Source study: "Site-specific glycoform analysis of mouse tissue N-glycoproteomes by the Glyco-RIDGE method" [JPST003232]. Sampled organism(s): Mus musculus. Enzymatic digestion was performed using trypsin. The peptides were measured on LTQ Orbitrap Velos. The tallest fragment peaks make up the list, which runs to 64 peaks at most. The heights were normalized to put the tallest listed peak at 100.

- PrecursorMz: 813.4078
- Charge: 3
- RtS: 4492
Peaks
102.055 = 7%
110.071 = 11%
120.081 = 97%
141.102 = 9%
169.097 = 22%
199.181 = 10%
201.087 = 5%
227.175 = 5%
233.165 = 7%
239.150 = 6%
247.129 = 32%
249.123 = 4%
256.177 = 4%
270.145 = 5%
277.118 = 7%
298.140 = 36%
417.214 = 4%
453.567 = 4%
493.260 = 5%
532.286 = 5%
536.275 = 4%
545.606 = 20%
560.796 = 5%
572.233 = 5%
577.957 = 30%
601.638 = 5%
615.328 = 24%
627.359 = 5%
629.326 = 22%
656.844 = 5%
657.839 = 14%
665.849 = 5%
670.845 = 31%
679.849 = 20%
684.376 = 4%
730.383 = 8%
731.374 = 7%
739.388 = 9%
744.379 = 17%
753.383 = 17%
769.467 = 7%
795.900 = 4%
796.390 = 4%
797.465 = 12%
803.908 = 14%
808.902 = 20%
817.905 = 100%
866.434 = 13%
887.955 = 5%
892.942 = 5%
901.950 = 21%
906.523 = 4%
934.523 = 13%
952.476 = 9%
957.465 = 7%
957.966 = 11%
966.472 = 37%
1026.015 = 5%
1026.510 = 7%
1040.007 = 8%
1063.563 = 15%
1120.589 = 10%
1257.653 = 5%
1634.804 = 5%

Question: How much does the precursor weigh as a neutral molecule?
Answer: Evaluating 3 × (m/z − 1.00728) gives 2437.202 Da.

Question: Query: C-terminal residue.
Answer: D = aspartate.

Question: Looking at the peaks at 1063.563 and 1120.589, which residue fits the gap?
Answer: Taking the difference yields 57.026, in agreement with glycine (G), residue mass 57.021.

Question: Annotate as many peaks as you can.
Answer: {"y2 +ID": 247.13, "b2 +VR": 256.18, "b6": 627.36, "b7 +G": 684.38, "b8 +L": 797.47, "b9 +H": 934.52, "b10 +E": 1063.56, "b10^2": 532.29, "b11 +G": 1120.59, "b11^2": 560.80, "b12 +H": 1257.65, "b12^2": 629.33, "b13^2 +T": 679.85, "b14^2 +F": 753.38, "b15 +E": 1634.80, "b15^2": 817.91, "b16^2 +P": 866.43, "b17^2 +A": 901.95, "b18^2 +E": 966.47, "b19^2 +F": 1040.01, "b2-NH3": 239.15, "b2-NH3^2": 120.08, "b13-H2O^2": 670.85, "b14-H2O^2": 744.38, "b15-H2O^2": 808.90, "b17-H2O^2": 892.94, "b18-H2O^2": 957.47, "b18-NH3^2": 957.97, "a8": 769.47, "a9": 906.52, "int. PA-CO": 141.10, "int. PA": 169.10, "int. II-CO": 199.18, "int. AE": 201.09, "int. II": 227.18, "int. TF": 249.12, "int. FE": 277.12, "int. EPA": 298.14, "imm(E)": 102.06, "imm(H)": 110.07}

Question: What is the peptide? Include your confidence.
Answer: VRVSGQGLHEGHTFEPAEFIID - almost certain, 99%

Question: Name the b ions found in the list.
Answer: b2, b6, b7, b8, b9, b10, b11, b12, b13, b14, b15, b16, b17, b18 and b19.

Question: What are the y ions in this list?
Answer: y2.

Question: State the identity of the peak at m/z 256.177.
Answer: Identity of m/z 256.177: b2 - the first 2 residues (VR), charge 1+.